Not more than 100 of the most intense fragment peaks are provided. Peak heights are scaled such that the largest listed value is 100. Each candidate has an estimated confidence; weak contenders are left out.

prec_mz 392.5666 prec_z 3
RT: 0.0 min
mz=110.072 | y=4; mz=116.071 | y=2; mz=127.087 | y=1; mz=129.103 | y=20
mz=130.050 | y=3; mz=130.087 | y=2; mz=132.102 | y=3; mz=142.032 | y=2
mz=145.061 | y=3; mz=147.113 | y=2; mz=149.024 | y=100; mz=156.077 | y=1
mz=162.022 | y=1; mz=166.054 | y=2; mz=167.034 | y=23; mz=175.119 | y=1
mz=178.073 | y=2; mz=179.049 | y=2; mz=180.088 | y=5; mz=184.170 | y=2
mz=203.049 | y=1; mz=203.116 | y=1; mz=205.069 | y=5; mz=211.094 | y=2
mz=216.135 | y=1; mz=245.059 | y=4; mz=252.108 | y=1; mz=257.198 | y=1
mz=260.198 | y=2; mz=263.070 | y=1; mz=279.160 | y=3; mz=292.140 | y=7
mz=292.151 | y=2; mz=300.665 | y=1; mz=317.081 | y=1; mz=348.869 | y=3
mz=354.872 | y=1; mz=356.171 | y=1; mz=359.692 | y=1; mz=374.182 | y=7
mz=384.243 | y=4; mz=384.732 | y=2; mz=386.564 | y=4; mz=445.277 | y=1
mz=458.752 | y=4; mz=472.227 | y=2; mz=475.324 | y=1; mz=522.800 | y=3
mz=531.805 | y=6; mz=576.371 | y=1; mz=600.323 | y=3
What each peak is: 132.102 y1, 260.198 y2, 475.324 y4, 576.371 y5, 145.061 b2, 472.227 b5, 600.323 b6, 300.665 b6²⁺, 458.752 b9²⁺, 522.800 b10²⁺, 292.151 b6-NH3²⁺, 386.564 p-H2O³⁺
Call: GSRNGKTSKKI [0.90]
PTMs: none | Chemical formula: C48H90N18O16 | Calculated mass: 1174.6782 Da | Precursor mass error: -0.2 ppm | Share of listed intensity explained: 11% | Backbone bonds with an ion: 6 of 10 | Source protein: Peptidyl-prolyl cis-trans isomerase A (Ppia, P17742) | Species: Mus musculus

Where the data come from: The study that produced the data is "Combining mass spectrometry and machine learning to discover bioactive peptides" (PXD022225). The sample comes from Mus musculus. Note that the peptides were measured with no protease digestion. Fragment ions were generated by HCD.